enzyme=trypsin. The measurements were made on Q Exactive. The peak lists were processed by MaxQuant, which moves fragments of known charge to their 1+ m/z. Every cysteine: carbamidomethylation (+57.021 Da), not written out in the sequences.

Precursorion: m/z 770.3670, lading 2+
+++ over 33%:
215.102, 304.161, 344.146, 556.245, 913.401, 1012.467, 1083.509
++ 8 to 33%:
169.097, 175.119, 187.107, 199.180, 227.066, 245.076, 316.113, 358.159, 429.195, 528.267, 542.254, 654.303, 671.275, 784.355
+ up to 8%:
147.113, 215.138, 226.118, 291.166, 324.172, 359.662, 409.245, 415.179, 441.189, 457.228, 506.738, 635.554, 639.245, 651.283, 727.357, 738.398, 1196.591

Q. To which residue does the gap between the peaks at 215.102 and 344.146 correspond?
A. Gap 129.044: glutamate (E), residue mass 129.043.

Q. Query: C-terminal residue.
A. Arginine (R)

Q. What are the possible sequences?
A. VDEIAVELDHDER
Assignment confidence: 99%

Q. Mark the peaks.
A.
- y(1), 175.119
- a(2), 187.107
- b(2), 215.102
- internal DE-H2O, 227.066
- internal DE, 245.076
- y(2), 304.161
- b(3), 344.146
- internal DEI, 358.159
- internal DEIA, 429.195
- b(4), 457.228
- y(8)^2, 506.738
- b(5), 528.267
- y(9)^2, 542.254
- y(4), 556.245
- y(5), 671.275
- y(6), 784.355
- y(7), 913.401
- y(8), 1012.467
- y(9), 1083.509
- y(10), 1196.591

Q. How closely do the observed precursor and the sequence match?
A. Calc. m/z 770.3679, error -1.2 ppm.

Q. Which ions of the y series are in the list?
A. y1, y2, y4, y5, y6, y7, y8, y9 and y10.